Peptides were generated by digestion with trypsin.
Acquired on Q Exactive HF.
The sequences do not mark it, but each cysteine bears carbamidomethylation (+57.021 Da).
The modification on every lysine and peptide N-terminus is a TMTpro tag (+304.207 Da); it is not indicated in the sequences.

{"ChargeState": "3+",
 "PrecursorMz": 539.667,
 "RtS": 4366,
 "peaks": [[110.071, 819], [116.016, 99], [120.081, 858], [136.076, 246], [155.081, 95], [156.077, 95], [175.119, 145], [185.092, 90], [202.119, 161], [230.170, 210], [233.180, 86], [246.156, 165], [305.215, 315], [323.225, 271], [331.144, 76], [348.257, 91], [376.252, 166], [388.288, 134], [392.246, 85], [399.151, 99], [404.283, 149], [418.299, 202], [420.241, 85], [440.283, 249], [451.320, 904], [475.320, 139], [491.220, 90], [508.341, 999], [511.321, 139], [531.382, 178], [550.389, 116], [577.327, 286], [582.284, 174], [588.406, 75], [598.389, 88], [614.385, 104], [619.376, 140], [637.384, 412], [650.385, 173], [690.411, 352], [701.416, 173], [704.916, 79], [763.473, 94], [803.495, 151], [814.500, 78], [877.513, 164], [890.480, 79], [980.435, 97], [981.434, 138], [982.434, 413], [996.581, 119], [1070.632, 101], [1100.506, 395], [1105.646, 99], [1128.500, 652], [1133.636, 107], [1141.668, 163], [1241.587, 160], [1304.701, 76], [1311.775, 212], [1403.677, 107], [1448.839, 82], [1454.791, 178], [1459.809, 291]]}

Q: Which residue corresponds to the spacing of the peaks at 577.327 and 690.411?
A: The observed gap, 113.084, agrees with the residue mass of leucine or isoleucine (L/I), 113.084.

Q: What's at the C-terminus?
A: K, that is, lysine.

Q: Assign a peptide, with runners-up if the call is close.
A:
* ASNLLLSYK (99%)

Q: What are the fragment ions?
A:
ion	m/z
Y immonium	136.08
cleaved tag	305.22
a1	348.26
b1	376.25
y1	451.32
b3	577.33
y2	614.39
b4	690.41
y3	701.42
b5	803.50
y4	814.50

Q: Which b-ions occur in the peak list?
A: b1, b3, b4 and b5.

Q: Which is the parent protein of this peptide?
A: non-specific serine/threonine protein kinase (Vrk1, A0A8I5XW39), residues 180 to 188 (other genes whose proteins hold it: 1).

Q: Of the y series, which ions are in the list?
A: y1, y2, y3 and y4.